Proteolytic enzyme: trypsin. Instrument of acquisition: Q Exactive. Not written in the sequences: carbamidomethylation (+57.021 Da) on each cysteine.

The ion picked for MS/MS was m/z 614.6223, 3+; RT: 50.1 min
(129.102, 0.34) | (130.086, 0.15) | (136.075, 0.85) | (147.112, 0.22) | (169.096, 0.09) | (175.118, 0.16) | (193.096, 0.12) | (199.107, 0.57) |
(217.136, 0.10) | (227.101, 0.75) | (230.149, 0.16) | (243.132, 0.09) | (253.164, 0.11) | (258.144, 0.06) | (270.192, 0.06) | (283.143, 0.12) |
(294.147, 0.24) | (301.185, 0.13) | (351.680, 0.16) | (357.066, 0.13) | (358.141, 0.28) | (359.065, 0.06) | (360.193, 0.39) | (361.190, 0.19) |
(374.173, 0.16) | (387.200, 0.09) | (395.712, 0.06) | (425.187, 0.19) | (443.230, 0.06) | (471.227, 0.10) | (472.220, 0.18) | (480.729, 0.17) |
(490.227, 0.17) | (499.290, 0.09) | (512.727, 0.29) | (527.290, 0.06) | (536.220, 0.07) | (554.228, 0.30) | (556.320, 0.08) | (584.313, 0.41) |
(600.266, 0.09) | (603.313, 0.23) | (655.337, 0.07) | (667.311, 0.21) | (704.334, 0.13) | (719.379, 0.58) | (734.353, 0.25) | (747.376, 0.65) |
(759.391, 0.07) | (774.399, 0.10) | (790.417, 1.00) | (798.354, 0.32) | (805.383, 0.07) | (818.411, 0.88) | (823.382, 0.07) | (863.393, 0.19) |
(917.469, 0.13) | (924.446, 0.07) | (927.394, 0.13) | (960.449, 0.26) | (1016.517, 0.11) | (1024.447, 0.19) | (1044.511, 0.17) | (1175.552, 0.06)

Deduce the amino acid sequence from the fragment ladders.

The precursor is at m/z 614.6223, its charge is 3+, and its neutral mass is 1840.845 Da.

For the y series, read from the C-terminus and start from water plus a proton (19.018):
y1 147.112: +128.094 = K
y2 294.147: +147.035 = M(+15.99)
y3 425.187: +131.040 = M
y4 554.228: +129.041 = E
y5 667.311: +113.083 = L/I
y6 798.354: +131.043 = M
y7 927.394: +129.040 = E
y8 1024.447: +97.053 = P
Delta mass, final y ion to intact peptide (MH+): 817.41 = a gap of unknown composition

Reading from the N-terminal end, the b series starts at a proton (1.007):
b2 270.192: +269.185 = a gap that fits L/I + R (order open)
b4 527.290: +257.098 = a gap that fits A + W, or C(+57.02) + P, or E + Q (order open)
b5 584.313: +57.023 = G
b6 747.376: +163.063 = Y
b7 818.411: +71.035 = A
b9 1044.511: +226.100 = a gap that fits E + P (order open)
b10 1175.552: +131.041 = M

Partial sequence: <269.185><257.098>GYAPEMLEMM[Oxidation]K. Each L may be isoleucine.

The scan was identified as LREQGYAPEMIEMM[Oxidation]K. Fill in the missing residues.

269.185 Da is LR, whose residues add up to 269.185.
257.098 Da is EQ, whose residues add up to 257.101.
Peptide mass: 1840.852 Da (calculated).

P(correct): 95%
Fragment ions: [(129.10, "y1-H2O"), (130.09, "y1-NH3"), (136.08, "immonium Y"), (147.11, "y1"), (230.15, "y2-CH4SO"), (253.16, "b2-NH3"), (270.19, "b2"), (294.15, "y2"), (358.14, "int PEM"), (361.19, "y3-CH4SO"), (374.17, "int EMI"), (425.19, "y3"), (471.23, "int REQG"), (480.73, "y8-CH4SO++"), (512.73, "y8++"), (527.29, "b4"), (536.22, "y4-H2O"), (554.23, "y4"), (556.32, "a5"), (584.31, "b5"), (600.27, "int PEMIE"), (603.31, "y5-CH4SO"), (667.31, "y5"), (719.38, "a6"), (734.35, "y6-CH4SO"), (747.38, "b6"), (790.42, "a7"), (798.35, "y6"), (818.41, "b7"), (863.39, "y7-CH4SO"), (927.39, "y7"), (960.45, "y8-CH4SO"), (1016.52, "a9"), (1024.45, "y8"), (1044.51, "b9"), (1175.55, "b10")]